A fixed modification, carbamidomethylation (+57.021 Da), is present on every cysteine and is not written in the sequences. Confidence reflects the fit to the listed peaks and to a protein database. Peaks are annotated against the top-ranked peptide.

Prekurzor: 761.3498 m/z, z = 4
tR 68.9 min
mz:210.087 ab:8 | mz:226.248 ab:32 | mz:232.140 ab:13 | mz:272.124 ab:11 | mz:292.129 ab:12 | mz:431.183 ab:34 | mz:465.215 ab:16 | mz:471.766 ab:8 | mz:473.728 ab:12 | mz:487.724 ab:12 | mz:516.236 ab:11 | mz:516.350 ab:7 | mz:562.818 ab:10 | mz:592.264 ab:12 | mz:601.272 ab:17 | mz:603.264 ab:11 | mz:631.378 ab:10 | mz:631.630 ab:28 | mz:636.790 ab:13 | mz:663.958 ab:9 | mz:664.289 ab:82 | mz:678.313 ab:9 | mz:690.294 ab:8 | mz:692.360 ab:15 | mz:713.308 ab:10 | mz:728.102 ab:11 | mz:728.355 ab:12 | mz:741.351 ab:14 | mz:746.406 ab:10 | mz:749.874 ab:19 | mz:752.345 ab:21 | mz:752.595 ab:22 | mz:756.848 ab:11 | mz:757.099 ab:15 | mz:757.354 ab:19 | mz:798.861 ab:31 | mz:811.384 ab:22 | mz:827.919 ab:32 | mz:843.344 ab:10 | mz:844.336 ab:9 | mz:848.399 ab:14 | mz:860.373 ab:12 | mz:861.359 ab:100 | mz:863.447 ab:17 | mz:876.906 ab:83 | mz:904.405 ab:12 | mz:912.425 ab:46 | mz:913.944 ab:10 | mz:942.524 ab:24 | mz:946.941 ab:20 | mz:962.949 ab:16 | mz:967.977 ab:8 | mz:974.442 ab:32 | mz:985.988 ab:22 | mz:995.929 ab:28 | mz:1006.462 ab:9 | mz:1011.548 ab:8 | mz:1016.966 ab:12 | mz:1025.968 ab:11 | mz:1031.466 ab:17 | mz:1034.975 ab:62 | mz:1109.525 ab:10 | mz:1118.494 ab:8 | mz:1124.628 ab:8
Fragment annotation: b8 = 861.359, y16++ = 876.906, y20++ = 1034.975, y17++ = 912.425, b8++ = 431.183, y16-H3PO4++ = 827.919, b9 = 974.442, y14++ = 798.861, y8 = 942.524, y20-H3PO4++ = 985.988, prec-NH3++++ isotope = 757.354, y14-H3PO4++ = 749.874, b12-H2O++ = 601.272, b10 = 1031.466, y18++ = 962.949, prec-NH3++++ = 757.099, y13-H3PO4++ = 692.360, y15++ = 848.399, y13++ = 741.351, b13-H2O++ = 636.790, b9++ = 487.724, y20-H2O++ = 1025.968, b10++ = 516.236, int. GVD = 272.124, prec-H2O++++ = 756.848, b5 = 603.264, y6 = 746.406, b8-H2O = 843.344, y9 = 1109.525, y5 = 631.378, y10-H3PO4++ = 562.818, b8-NH3 = 844.336, y19++ = 1006.462, y9-H3PO4 = 1011.548, b11 = 1118.494, y10-H3PO4 = 1124.628, y8++ = 471.766, b6 = 690.294, y4 = 516.350
Best hit: KEETDSNGIGSTAGVDSGDIS[+79.9663]PVDDIQKK
Confidence: 0.99
PTMs: phosphorylation on S21
Precursor mass error: -0.4 ppm
Explained intensity: 64%
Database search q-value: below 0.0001

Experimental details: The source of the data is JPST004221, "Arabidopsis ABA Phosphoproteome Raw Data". The sample is from Arabidopsis thaliana. For digestion, trypsin was used. Note that the data were acquired on Q Exactive with HCD fragmentation.